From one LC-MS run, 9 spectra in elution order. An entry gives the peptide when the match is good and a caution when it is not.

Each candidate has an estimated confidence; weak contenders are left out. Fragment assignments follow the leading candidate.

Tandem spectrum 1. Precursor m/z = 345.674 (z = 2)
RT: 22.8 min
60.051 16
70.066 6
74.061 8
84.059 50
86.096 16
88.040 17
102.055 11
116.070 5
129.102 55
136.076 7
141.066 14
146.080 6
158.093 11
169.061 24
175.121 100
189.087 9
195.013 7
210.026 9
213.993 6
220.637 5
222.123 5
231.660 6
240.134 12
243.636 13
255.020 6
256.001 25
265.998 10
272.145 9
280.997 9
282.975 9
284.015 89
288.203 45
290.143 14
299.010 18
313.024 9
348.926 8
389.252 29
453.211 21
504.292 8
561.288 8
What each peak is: none
Sequence: unidentified

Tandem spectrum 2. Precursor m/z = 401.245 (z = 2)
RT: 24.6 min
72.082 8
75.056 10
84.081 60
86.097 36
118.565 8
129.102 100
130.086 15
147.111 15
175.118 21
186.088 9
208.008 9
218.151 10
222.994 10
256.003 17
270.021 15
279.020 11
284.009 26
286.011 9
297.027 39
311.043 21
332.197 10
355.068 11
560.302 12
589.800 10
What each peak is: [(147.111, "y(1) +K"), (218.151, "y(2) +A"), (332.197, "y(3) +N"), (560.302, "y(5) +EV"), (129.102, "y(1)-18"), (130.086, "y(1)-17"), (72.082, "imm(V)"), (84.081, "imm(K-17)"), (86.097, "imm(L/I)")]
Sequence: IKEVNAK
Conf.: 0.80
Other possibilities: anything else (0.20)

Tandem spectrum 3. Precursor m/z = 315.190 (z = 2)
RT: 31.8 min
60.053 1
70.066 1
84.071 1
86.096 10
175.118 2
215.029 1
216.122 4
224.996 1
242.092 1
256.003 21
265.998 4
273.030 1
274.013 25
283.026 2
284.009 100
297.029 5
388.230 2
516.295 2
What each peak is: none
Sequence: not identified

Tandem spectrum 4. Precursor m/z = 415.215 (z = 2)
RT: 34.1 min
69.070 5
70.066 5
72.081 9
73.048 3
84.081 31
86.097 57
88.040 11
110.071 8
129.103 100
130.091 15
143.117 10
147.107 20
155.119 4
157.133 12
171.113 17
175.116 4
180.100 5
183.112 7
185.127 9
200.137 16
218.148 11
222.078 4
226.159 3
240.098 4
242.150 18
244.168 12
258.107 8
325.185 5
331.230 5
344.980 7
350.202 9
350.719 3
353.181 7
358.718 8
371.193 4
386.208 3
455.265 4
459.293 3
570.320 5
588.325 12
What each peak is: none
Sequence: unknown

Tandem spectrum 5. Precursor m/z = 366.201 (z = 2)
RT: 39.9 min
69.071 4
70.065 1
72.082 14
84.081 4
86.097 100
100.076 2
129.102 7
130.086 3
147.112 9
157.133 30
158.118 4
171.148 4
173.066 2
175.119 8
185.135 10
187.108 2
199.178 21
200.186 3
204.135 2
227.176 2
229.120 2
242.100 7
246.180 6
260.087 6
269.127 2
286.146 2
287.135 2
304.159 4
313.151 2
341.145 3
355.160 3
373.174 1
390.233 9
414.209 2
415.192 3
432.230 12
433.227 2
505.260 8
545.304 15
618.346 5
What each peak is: none
Sequence: unidentified

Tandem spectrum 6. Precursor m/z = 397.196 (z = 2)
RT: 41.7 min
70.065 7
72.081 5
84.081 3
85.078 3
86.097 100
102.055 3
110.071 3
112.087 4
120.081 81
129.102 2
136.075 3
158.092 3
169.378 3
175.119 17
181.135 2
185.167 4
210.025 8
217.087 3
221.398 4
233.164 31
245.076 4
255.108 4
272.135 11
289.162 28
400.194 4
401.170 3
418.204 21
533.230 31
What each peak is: none
Sequence: unknown

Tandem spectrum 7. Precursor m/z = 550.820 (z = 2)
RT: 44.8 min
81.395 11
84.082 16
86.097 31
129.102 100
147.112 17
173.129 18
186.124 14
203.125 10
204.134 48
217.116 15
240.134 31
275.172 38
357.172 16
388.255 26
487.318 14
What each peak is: [(147.112, "y(1) +K"), (275.172, "y(2) +Q"), (388.255, "y(3) +I"), (129.102, "y(1)-18"), (84.082, "imm(K-17)"), (86.097, "imm(L/I)")]
Sequence: KLGDELGIQK
Conf.: 0.70
Other possibilities: EKENLVIAGK (0.15); anything else (0.15)
More than one peptide fits the precursor and some of the fragments.

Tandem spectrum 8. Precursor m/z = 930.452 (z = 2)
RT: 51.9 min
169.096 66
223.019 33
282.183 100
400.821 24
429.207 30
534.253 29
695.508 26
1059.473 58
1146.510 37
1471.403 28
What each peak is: [(534.253, "y(5)"), (1059.473, "y(9)"), (1146.510, "y(10) +S"), (282.183, "b(3) +IPA"), (169.096, "internal-PA")]
Sequence: IPAIM[Oxidation]TASPYHQGTNDK
Conf.: 0.90
Bonds covered: 4 of 16
Residues whose order the peaks leave open: I1-A3, I4-A7, P9-Q12, G13-K17

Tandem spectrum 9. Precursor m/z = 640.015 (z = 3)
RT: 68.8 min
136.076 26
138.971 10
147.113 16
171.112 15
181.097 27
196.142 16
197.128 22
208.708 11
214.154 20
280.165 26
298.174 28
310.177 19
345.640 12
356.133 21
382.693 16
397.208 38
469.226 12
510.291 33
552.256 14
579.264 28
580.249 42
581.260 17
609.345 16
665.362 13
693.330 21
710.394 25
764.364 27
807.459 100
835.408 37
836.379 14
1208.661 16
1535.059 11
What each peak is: [(147.113, "y(1) +K"), (310.177, "y(2) +Y"), (397.208, "y(3) +S"), (510.291, "y(4) +L"), (807.459, "y(7) +PTV"), (1208.661, "y(11)"), (579.264, "b(5)-18"), (580.249, "b(5)-17"), (693.330, "b(6)-17"), (764.364, "b(7)-17"), (382.693, "b(7)-17^2+"), (835.408, "b(8)-17"), (214.154, "a(2)"), (280.165, "internal-PTV-18"), (298.174, "internal-PTV"), (469.226, "internal-LSMH"), (136.076, "imm(Y)")]
Sequence: QLSMHIAAMKPTVLSYK
Conf.: 0.45
Other possibilities: QISMHIAAMKPTVLSYK (0.45)
Leucine and isoleucine cannot be told apart here.

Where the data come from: The study's record names Streptococcus pneumoniae TIGR4 and Streptococcus pneumoniae D39. The protein sample was treated with trypsin for digestion. The instrument in this experiment was Q Exactive HF.